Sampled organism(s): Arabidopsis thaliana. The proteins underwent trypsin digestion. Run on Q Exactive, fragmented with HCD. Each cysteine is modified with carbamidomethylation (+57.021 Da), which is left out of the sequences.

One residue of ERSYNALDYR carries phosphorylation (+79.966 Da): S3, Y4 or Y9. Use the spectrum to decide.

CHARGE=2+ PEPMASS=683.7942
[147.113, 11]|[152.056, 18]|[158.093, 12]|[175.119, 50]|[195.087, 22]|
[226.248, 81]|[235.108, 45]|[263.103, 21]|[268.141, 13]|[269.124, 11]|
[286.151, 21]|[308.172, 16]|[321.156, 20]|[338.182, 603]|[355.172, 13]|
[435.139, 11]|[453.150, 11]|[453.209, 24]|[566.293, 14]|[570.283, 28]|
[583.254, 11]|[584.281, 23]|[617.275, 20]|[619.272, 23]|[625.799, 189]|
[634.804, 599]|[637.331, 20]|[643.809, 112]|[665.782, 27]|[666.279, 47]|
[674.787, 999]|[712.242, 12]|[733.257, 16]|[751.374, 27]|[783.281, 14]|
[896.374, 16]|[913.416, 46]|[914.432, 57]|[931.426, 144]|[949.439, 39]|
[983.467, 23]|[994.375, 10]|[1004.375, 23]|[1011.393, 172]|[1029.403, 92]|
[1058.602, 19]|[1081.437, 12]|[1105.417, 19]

The modification is placed on S3, which gives ERS[Phospho]YNALDYR. On the basis of b3 at 453.150 and y7 at 914.432, the site that fits is S3, not Y4. The ions y2 at 338.182, y7 at 914.432 and b8 at 1029.403 fit S3 and not Y9.

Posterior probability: 0.99
Peak identities: 175.119 is y1; 338.182 is y2; 453.209 is y3; 566.293 is y4; 637.331 is y5; 751.374 is y6; 914.432 is y7; 1081.437 is y8; 619.272 is y9²⁺; 286.151 is b2; 453.150 is b3; 1029.403 is b8; 158.093 is y1-NH3; 321.156 is y2-NH3; 983.467 is y8-H3PO4; 570.283 is y9-H3PO4²⁺; 268.141 is b2-H2O; 269.124 is b2-NH3; 355.172 is b3-H3PO4; 435.139 is b3-H2O; 712.242 is b5-H2O; 783.281 is b6-H2O; 896.374 is b7-H2O; 931.426 is b8-H3PO4; 1011.393 is b8-H2O; 634.804 is precursor-H3PO4²⁺; 674.787 is precursor-H2O²⁺